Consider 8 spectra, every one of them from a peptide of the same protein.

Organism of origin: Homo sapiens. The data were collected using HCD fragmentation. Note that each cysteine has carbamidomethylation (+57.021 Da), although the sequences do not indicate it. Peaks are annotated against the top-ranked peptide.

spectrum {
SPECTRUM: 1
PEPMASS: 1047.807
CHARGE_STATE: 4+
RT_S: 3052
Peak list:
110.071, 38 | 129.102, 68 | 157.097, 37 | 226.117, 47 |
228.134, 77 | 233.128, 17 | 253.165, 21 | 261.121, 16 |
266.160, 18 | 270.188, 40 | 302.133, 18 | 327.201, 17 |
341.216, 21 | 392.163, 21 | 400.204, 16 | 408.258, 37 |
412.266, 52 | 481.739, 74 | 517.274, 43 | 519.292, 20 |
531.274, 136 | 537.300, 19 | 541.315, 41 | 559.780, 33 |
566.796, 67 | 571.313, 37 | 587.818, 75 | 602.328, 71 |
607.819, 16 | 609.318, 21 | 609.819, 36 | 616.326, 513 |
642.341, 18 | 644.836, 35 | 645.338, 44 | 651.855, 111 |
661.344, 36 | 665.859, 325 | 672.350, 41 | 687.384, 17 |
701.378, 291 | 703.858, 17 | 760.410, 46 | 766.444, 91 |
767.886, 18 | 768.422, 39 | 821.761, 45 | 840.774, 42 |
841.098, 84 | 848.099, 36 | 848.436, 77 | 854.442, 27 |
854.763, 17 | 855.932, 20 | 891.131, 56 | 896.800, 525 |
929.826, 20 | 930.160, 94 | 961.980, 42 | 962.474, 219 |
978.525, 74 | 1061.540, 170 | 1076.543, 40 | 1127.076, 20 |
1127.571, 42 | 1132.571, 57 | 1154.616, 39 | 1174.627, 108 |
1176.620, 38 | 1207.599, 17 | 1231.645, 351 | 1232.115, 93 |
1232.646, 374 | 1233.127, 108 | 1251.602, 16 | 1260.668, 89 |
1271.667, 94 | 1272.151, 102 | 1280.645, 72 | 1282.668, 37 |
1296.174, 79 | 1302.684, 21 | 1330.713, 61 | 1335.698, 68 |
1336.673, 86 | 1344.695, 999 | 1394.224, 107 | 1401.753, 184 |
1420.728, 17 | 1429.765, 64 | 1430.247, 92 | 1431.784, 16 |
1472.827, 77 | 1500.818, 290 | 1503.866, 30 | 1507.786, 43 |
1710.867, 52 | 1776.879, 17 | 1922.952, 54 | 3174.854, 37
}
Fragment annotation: 110.07 [immonium H], 129.10 [y1-18], 157.10 [int. GV], 226.12 [int. PAG], 228.13 [int. GVA], 233.13 [int. PY-28], 253.17 [b2-17], 261.12 [int. PY], 266.16 [int. HK], 270.19 [b2], 302.13 [int. VSD], 327.20 [int. TKP], 341.22 [int. LGVA], 392.16 [int. PYM], 412.27 [y3], 481.74 [b8(2+)], 531.27 [b9(2+)], 537.30 [int. PAGPLT], 541.32 [y4], 587.82 [b10(2+)], 607.82 [b11-17(2+)], 616.33 [b11(2+)], 661.34 [b5], 665.86 [b12(2+)], 672.35 [y5], 701.38 [b13(2+)], 760.41 [b6], 821.76 [y21(3+)], 840.77 [y22(3+)], 855.93 [y14(2+)], 896.80 [y24(3+)], 929.83 [y25(3+)], 961.98 [y16(2+)], 962.47 [b8], 1061.54 [b9], 1076.54 [y18(2+)], 1127.08 [y19(2+)], 1127.57 [y19(2+) isotope], 1154.62 [y9], 1174.63 [b10], 1176.62 [y33(3+)], 1231.65 [b11], 1232.65 [b11 isotope], 1260.67 [y22(2+)], 1296.17 [y23(2+)], 1330.71 [b12], 1335.70 [y24-18(2+)], 1344.70 [y24(2+)], 1394.22 [y25(2+)], 1401.75 [b13], 1420.73 [y26-18(2+)], 1429.77 [y26(2+)], 1472.83 [a14], 1500.82 [b14], 1507.79 [y28(2+)], 1710.87 [y14], 1922.95 [y16]
Interpretation: LRPYMVSDVLGVAVPAGPLTTKPDYAGHQLQQIMEHKK (99%)

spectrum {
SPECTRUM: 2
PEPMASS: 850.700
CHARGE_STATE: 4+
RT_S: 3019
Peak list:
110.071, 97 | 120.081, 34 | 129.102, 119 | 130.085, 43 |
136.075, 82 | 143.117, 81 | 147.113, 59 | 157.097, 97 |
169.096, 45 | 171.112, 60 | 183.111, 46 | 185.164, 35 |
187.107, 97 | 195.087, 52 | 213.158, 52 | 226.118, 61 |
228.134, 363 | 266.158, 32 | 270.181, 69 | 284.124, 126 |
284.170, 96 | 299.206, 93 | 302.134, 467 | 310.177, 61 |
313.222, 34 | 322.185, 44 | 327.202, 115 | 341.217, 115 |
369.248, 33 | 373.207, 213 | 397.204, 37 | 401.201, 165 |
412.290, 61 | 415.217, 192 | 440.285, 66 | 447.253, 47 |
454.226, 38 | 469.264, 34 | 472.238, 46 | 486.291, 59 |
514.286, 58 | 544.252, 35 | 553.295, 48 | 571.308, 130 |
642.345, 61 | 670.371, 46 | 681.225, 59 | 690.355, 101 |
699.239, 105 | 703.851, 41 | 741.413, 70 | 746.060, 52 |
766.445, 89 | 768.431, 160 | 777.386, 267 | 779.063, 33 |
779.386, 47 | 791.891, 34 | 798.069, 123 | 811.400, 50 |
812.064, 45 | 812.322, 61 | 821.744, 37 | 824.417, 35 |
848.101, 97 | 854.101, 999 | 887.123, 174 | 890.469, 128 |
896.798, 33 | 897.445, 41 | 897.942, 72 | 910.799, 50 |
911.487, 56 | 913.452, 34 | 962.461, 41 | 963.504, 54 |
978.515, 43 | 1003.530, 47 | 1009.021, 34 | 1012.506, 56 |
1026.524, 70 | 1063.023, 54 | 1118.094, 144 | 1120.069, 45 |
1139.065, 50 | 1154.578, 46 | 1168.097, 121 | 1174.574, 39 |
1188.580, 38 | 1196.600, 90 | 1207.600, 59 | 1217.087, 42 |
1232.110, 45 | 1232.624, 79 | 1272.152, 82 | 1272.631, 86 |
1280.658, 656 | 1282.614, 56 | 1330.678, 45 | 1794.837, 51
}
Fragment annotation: 110.07 [immonium H], 129.10 [y1-18], 130.09 [y1-17], 136.08 [immonium Y], 143.12 [int. LG-28], 147.11 [y1], 157.10 [int. GV], 169.10 [b2-18], 171.11 [int. LG], 185.16 [int. VL-28], 187.11 [b2], 195.09 [int. GH], 213.16 [int. VL], 226.12 [int. PAG], 228.13 [int. GVA], 266.16 [y2-18], 270.18 [int. VLG], 284.12 [b3-18], 284.17 [y2], 302.13 [b3], 327.20 [int. TKP], 341.22 [int. LGVA], 369.25 [int. VLGV], 373.21 [a4], 401.20 [b4], 415.22 [int. SDVL], 486.29 [a5], 514.29 [b5], 544.25 [y4], 553.30 [b6-18], 571.31 [b6], 670.37 [b7], 741.41 [b8], 779.06 [y20(3+)], 791.89 [y13(2+)], 798.07 [y21(3+)], 821.74 [y22(3+)], 854.10 [y23(3+)], 887.12 [y24(3+)], 897.94 [y15(2+)], 910.80 [y25(3+)], 913.45 [y7], 1012.51 [y17(2+)], 1026.52 [y8], 1063.02 [y18(2+)], 1154.58 [y9], 1168.10 [y20(2+)], 1196.60 [y21(2+)], 1232.11 [y22(2+)], 1272.15 [y23-17(2+)], 1280.66 [y23(2+)], 1330.68 [y11-18], 1794.84 [y15]
Interpretation: VSDVLGVAVPAGPLTTKPDYAGHQLQQIMEHK (99%)

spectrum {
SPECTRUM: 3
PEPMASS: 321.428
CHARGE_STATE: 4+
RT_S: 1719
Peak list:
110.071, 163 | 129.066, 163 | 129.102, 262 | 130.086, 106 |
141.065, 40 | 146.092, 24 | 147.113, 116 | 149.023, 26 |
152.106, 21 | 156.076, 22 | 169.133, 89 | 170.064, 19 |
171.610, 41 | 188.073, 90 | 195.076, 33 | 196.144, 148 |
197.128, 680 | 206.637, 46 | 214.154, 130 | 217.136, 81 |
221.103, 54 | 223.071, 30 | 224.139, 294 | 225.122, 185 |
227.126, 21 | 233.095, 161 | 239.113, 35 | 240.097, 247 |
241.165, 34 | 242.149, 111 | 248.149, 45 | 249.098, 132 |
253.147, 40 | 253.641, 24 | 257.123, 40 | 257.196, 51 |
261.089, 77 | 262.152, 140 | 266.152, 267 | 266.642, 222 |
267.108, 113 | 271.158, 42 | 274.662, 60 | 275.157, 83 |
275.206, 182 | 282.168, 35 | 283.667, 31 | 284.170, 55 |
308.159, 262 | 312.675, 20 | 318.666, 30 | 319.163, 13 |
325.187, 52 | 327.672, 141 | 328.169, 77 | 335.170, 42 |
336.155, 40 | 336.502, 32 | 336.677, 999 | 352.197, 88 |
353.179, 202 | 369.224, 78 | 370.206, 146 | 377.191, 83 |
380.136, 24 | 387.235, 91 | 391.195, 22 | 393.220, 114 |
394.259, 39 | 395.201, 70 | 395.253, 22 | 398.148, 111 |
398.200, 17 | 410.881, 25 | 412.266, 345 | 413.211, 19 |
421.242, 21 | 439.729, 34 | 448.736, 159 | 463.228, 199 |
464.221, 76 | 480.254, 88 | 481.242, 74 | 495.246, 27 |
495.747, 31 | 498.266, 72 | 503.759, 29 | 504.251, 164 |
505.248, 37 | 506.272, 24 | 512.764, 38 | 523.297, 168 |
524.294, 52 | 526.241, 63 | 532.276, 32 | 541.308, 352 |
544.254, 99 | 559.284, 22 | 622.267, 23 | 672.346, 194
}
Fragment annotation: 110.07 [immonium H], 129.10 [y1-18], 130.09 [y1-17], 147.11 [y1], 206.64 [y3(2+)], 214.15 [a2], 224.14 [b2-18], 225.12 [b2-17], 233.10 [int. ME-28], 239.11 [int. EH-28], 242.15 [b2], 249.10 [int. EH-18], 257.12 [int. QQ], 257.20 [y2-18], 261.09 [int. ME], 262.15 [y4-18(2+)], 267.11 [int. EH], 271.16 [y4(2+)], 275.21 [y2], 327.67 [y5-18(2+)], 336.68 [y5(2+)], 352.20 [b3-18], 353.18 [b3-17], 370.21 [b3], 377.19 [int. EHK-18], 380.14 [int. MEH-18], 393.22 [y6(2+)], 395.20 [int. EHK], 398.15 [int. MEH], 412.27 [y3], 448.74 [y7-17(2+)], 480.25 [b4-18], 481.24 [b4-17], 495.75 [b8-18(2+)], 498.27 [b4], 512.76 [y8-17(2+)], 523.30 [y4-18], 526.24 [int. MEHK], 541.31 [y4], 672.35 [y5]
Interpretation: QLQQIMEHKK (99%)

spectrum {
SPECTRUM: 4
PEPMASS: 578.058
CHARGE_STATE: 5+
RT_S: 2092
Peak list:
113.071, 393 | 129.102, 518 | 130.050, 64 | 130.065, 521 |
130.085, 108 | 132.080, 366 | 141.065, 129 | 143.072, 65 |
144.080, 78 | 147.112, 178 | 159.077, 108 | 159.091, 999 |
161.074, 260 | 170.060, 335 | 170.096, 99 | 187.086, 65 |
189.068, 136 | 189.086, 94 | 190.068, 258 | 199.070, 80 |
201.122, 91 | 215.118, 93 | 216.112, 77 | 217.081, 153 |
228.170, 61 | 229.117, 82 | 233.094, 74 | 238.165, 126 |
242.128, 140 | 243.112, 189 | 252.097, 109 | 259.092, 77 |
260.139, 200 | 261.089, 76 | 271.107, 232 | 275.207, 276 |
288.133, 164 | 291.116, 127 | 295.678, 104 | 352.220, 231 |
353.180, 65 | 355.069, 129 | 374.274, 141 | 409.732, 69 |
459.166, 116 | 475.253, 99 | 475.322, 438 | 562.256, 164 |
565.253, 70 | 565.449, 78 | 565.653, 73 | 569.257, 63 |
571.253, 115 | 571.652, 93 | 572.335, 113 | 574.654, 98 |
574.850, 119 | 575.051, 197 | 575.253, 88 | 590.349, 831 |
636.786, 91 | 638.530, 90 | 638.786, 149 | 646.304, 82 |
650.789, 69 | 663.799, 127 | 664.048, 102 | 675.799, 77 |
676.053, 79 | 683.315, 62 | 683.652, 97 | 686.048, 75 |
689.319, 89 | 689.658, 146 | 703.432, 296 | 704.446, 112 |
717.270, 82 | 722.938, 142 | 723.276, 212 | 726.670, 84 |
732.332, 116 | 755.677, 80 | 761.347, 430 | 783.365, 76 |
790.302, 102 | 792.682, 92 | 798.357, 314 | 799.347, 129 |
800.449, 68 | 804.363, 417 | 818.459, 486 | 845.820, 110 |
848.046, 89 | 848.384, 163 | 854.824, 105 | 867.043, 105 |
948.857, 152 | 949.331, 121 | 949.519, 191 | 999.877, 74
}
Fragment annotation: 129.10 [y1-18], 130.09 [y1-17], 141.07 [int. TG-18], 147.11 [y1], 159.08 [int. TG], 159.09 [immonium W], 161.07 [int. GM-28], 189.07 [int. GM], 189.09 [int. ES-28], 199.07 [int. ES-18], 201.12 [int. TV], 217.08 [int. ES], 228.17 [int. VK], 229.12 [int. DI], 233.09 [int. ME-28], 238.17 [y4(2+)], 259.09 [int. EE], 260.14 [a2], 261.09 [int. ME], 275.21 [y2], 288.13 [b2], 295.68 [y5(2+)], 352.22 [y6(2+)], 374.27 [y3], 409.73 [y7(2+)], 475.25 [y8(2+)], 475.32 [y4], 572.34 [y5-18], 574.65 [precursor-17(5+)], 574.85 [precursor-17(5+) isotope], 575.05 [precursor-17(5+) 2nd isotope], 575.25 [precursor-17(5+) 3rd isotope], 590.35 [y5], 646.30 [y16(3+)], 689.32 [y17(3+)], 689.66 [y17(3+) isotope], 703.43 [y6], 732.33 [y18(3+)], 761.35 [y19(3+)], 783.37 [y13(2+)], 800.45 [y7-18], 804.36 [y20(3+)], 818.46 [y7], 848.05 [y21(3+)], 848.38 [y21(3+) isotope], 867.04 [y22(3+)]
Interpretation: WTGMESEEENKKDDEEMDIDTVKK (99%)

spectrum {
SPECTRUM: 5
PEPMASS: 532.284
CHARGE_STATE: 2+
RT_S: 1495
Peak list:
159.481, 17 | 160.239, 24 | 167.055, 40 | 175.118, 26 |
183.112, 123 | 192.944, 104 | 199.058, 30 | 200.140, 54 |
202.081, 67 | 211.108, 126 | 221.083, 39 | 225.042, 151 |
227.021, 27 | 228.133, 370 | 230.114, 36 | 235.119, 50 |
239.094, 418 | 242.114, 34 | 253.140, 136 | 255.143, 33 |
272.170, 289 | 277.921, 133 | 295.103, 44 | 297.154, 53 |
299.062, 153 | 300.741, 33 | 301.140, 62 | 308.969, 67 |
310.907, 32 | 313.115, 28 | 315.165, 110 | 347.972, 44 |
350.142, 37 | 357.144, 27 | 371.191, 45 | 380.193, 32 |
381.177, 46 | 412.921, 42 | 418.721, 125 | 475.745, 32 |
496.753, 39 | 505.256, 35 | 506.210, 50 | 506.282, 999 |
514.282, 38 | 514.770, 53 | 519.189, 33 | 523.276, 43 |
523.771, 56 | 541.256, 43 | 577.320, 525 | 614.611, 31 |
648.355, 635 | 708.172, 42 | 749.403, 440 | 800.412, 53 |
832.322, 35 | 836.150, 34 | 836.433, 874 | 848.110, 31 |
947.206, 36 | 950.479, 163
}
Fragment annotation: 175.12 [y1], 200.14 [a2], 202.08 [int. NS], 211.11 [b2-17], 228.13 [b2], 235.12 [int. PH], 255.14 [y2-17], 272.17 [y2], 297.15 [b3-18], 315.17 [b3], 418.72 [y8(2+)], 475.75 [y9(2+)], 506.28 [y4], 523.28 [precursor-18(2+)], 523.77 [precursor-17(2+)], 541.26 [b6-17], 577.32 [y5], 648.36 [y6], 749.40 [y7], 836.43 [y8], 950.48 [y9]
Interpretation: LNSTAAPHPR (99%)

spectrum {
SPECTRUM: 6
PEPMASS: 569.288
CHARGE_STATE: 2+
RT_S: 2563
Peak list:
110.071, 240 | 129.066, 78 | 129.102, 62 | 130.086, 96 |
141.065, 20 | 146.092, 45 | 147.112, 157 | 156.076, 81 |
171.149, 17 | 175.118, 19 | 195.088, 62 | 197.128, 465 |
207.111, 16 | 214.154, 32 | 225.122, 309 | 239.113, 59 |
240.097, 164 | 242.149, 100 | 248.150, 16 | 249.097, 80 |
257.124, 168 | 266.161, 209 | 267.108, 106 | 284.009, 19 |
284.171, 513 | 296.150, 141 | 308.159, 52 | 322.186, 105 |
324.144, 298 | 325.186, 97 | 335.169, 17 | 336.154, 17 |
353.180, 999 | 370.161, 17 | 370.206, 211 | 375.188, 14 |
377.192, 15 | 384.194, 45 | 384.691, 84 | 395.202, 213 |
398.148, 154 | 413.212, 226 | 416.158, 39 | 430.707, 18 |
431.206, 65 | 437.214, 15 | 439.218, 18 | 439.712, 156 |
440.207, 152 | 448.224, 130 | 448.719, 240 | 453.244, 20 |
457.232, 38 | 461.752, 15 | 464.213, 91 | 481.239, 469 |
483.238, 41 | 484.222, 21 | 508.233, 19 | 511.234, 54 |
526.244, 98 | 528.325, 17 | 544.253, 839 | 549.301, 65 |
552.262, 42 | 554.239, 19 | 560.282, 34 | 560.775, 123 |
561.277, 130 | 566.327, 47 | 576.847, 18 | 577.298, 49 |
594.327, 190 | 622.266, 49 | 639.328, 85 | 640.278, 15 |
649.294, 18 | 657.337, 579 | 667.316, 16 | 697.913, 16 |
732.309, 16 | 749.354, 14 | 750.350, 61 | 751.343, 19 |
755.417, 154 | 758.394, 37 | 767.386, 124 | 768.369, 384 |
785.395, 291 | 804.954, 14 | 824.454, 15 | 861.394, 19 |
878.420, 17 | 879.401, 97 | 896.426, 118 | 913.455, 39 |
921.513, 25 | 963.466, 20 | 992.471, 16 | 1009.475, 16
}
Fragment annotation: 110.07 [immonium H], 129.10 [y1-18], 130.09 [y1-17], 147.11 [y1], 197.13 [a2], 207.11 [b2-18], 214.15 [int. LQ-28], 225.12 [b2], 239.11 [int. EH-28], 242.15 [int. LQ], 249.10 [int. EH-18], 257.12 [int. QQ], 266.16 [y2-18], 267.11 [int. EH], 284.17 [y2], 325.19 [a3], 335.17 [b3-18], 336.15 [b3-17], 353.18 [b3], 370.21 [int. LQQ], 384.19 [y6-18(2+)], 384.69 [y6-17(2+)], 395.20 [y3-18], 398.15 [int. MEH], 413.21 [y3], 448.22 [y7-18(2+)], 448.72 [y7-17(2+)], 453.24 [a4], 457.23 [y7(2+)], 464.21 [b4-17], 481.24 [b4], 511.23 [int. IMEH], 526.24 [y4-18], 544.25 [y4], 560.28 [precursor-18(2+)], 560.78 [precursor-17(2+)], 561.28 [precursor-17(2+) isotope], 566.33 [a5], 577.30 [b5-17], 594.33 [b5], 639.33 [y5-18], 657.34 [y5], 767.39 [y6-18], 768.37 [y6-17], 785.40 [y6], 896.43 [y7-17], 913.46 [y7]
Interpretation: (-17.03)-QLQQIMEHK (99%)

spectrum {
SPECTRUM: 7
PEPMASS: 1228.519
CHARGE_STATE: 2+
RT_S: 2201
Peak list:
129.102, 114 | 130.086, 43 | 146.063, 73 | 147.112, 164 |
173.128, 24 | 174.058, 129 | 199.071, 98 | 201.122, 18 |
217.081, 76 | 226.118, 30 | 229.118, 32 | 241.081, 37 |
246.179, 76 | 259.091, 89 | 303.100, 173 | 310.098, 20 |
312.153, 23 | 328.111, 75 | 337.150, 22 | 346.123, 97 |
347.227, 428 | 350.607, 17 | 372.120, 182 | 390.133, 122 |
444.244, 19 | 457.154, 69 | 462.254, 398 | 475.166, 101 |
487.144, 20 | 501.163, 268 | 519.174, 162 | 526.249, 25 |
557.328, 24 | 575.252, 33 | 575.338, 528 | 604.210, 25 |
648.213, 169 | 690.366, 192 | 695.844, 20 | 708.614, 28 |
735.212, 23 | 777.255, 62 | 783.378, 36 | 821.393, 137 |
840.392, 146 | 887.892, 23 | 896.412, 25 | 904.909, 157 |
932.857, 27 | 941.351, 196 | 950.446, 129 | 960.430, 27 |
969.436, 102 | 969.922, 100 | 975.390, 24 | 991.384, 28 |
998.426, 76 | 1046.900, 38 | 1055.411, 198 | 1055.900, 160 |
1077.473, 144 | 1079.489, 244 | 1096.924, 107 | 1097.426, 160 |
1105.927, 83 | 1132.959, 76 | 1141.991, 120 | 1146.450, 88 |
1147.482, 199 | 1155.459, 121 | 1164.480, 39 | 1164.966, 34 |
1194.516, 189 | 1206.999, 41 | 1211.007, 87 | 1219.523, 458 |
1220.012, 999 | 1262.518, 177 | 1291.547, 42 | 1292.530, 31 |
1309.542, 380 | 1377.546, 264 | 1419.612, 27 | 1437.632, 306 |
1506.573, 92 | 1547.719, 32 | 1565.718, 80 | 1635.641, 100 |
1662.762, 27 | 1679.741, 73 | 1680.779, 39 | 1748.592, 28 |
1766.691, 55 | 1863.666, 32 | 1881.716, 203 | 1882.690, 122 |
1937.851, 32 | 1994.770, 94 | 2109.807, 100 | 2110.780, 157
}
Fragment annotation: 129.10 [y1-18], 130.09 [y1-17], 146.06 [a1], 147.11 [y1], 173.13 [int. TV-28], 174.06 [b1], 199.07 [int. ES-18], 201.12 [int. TV], 217.08 [int. ES], 229.12 [int. DI], 241.08 [int. EE-18], 246.18 [y2], 259.09 [int. EE], 303.10 [b2], 328.11 [int. ESE-18], 346.12 [int. ESE], 347.23 [y3], 372.12 [b3-18], 390.13 [b3], 444.24 [y4-18], 462.25 [y4], 475.17 [int. ESEE], 501.16 [b4-18], 519.17 [b4], 557.33 [y5-18], 575.34 [y5], 648.21 [b5], 690.37 [y6], 777.26 [b6], 783.38 [y13(2+)], 821.39 [y7], 840.39 [y14(2+)], 896.41 [y15-17(2+)], 904.91 [y15(2+)], 941.35 [b15(2+)], 950.45 [y8], 960.43 [y16-18(2+)], 969.44 [y16(2+)], 1046.90 [b17-17(2+)], 1055.41 [b17(2+)], 1077.47 [y18(2+)], 1079.49 [y9], 1096.92 [b18-18(2+)], 1097.43 [b18-17(2+)], 1105.93 [b18(2+)], 1141.99 [y19(2+)], 1146.45 [b19-18(2+)], 1147.48 [b9], 1155.46 [b19(2+)], 1194.52 [y10], 1219.52 [precursor-18(2+)], 1220.01 [precursor-17(2+)], 1262.52 [b10], 1291.55 [y11-18], 1292.53 [y11-17], 1309.54 [y11], 1377.55 [b11], 1419.61 [y12-18], 1437.63 [y12], 1506.57 [b12], 1547.72 [y13-18], 1565.72 [y13], 1635.64 [b13], 1662.76 [y14-17], 1766.69 [b14], 1863.67 [b15-18], 1881.72 [b15], 1937.85 [y16], 1994.77 [b16], 2109.81 [b17]
Interpretation: (+42.01)-MESEEENKKDDEEMDIDTVK (99%)

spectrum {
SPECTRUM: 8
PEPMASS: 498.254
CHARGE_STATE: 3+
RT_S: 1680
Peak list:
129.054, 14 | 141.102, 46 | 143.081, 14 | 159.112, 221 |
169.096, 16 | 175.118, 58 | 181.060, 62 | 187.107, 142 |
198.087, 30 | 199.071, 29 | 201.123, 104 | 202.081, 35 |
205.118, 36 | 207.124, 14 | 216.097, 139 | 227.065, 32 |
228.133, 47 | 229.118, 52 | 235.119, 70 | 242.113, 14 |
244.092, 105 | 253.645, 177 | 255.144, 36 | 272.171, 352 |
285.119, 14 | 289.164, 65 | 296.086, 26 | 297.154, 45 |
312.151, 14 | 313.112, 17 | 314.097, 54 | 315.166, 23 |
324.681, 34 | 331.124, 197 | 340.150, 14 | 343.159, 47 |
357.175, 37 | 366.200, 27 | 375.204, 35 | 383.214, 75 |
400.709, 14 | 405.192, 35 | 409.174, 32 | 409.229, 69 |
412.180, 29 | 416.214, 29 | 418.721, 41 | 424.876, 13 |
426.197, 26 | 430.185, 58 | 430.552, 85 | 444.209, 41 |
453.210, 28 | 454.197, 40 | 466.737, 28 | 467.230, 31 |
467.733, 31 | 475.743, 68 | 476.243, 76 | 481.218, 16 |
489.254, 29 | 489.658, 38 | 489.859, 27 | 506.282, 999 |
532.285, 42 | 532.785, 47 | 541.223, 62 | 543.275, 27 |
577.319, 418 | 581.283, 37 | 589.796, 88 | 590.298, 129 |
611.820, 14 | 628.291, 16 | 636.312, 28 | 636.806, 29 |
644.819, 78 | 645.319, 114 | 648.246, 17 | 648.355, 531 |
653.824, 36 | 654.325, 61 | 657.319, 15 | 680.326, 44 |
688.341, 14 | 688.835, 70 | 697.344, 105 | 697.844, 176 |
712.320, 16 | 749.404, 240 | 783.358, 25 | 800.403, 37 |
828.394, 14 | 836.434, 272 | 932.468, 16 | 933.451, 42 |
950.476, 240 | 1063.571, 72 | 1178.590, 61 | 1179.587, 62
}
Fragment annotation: 143.08 [int. AA], 159.11 [a2], 169.10 [b2-18], 175.12 [y1], 187.11 [b2], 198.09 [int. SQ-18], 201.12 [int. DL-28], 202.08 [int. NS], 205.12 [y3(2+)], 207.12 [int. PH-28], 216.10 [int. SQ], 228.13 [int. LN], 229.12 [int. DL], 235.12 [int. PH], 244.09 [int. QD], 253.65 [y4(2+)], 255.14 [y2-17], 272.17 [y2], 289.16 [y5(2+)], 297.15 [b3-18], 313.11 [int. SQD-18], 315.17 [b3], 324.68 [y6(2+)], 331.12 [int. SQD], 343.16 [int. DLN], 357.18 [int. QDL], 366.20 [y7-18(2+)], 375.20 [y7(2+)], 409.23 [y3], 412.18 [b4-18], 416.21 [int. LNST], 418.72 [y8(2+)], 444.21 [int. SQDL], 466.74 [y9-18(2+)], 467.23 [y9-17(2+)], 467.73 [y9-17(2+) isotope], 475.74 [y9(2+)], 476.24 [y9(2+) isotope], 489.25 [y4-17], 506.28 [y4], 532.29 [y10(2+)], 532.79 [y10(2+) isotope], 543.28 [b5], 577.32 [y5], 581.28 [y11-17(2+)], 589.80 [y11(2+)], 644.82 [y12-18(2+)], 645.32 [y12-17(2+)], 648.36 [y6], 653.82 [y12(2+)], 657.32 [b6], 688.34 [y13-18(2+)], 688.84 [y13-17(2+)], 697.34 [y13(2+)], 697.84 [y13(2+) isotope], 749.40 [y7], 836.43 [y8], 932.47 [y9-18], 933.45 [y9-17], 950.48 [y9], 1063.57 [y10], 1178.59 [y11], 1179.59 [y11 isotope]
Interpretation: VSQDLNSTAAPHPR (99%)

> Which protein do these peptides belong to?
Snurportin-1 (SNUPN, O95149).

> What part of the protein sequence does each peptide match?
VSQDLNSTAAPHPR (14-27), LNSTAAPHPR (18-27), WTGMESEEENKKDDEEMDIDTVKK (70-93), MESEEENKKDDEEMDIDTVK (73-92), LRPYMVSDVLGVAVPAGPLTTKPDYAGHQLQQIMEHKK (277-314), VSDVLGVAVPAGPLTTKPDYAGHQLQQIMEHK (282-313), QLQQIMEHK (305-313), QLQQIMEHKK (305-314).

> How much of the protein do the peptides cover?
76 of 360 residues covered (21%).